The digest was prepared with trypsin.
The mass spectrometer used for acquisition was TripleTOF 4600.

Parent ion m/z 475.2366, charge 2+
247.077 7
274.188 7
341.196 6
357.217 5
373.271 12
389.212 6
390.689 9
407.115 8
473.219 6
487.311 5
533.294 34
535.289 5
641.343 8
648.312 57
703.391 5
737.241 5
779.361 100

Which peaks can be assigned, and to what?
274.188	y2
533.294	y4
648.312	y5
779.361	y6
247.077	int. MD

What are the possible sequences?
1. GIMDC[+57.0215]VVR | 99%

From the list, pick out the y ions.
y2, y4, y5 and y6.

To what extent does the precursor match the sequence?
Computed m/z 475.2333, giving +6.9 ppm error.

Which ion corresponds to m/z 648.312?
m/z 648.312 corresponds to y5, i.e. the last 5 residues (DCVVR), charge 1+.

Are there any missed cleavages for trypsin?
No, none.